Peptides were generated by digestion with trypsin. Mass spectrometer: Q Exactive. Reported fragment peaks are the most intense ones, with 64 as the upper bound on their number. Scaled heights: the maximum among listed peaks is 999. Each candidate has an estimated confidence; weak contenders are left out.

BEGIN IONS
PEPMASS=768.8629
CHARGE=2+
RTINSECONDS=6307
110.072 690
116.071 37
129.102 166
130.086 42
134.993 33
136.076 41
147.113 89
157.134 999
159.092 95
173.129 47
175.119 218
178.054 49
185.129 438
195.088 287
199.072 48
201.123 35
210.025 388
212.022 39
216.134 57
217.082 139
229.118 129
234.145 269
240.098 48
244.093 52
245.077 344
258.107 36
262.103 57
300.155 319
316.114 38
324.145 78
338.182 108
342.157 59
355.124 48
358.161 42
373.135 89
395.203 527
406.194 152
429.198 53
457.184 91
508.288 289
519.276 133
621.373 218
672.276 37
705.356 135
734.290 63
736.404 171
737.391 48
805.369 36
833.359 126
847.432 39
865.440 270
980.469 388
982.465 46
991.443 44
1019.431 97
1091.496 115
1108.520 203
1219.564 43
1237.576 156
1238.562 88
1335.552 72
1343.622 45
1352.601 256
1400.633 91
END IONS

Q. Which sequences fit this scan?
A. ALDEQDEDLLGYR (firm)

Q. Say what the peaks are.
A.
175.12 y1
338.18 y2
395.20 y3
508.29 y4
621.37 y5
736.40 y6
865.44 y7
980.47 y8
1108.52 y9
1237.58 y10
1352.60 y11
185.13 b2
300.16 b3
429.20 b4
847.43 y7-18
1091.50 y9-17
1219.56 y10-18
157.13 a2
201.12 int LD-28
217.08 int DE-28
229.12 int LD
240.10 int EQ-18
244.09 int QD
245.08 int DE
258.11 int EQ
355.12 int DEQ-18
358.16 int LDE
373.14 int DEQ
136.08 Y immonium
Probably mixed in: HGFDGGYVWLGDSK/2 at m/z 769.36, with y1 147.11, b2 195.09, y2 234.15, b3 342.16, y4 406.19, b4 457.18, y5 519.28, y6 705.36, b7 734.29, b8 833.36, b9 1019.43, y12 1343.62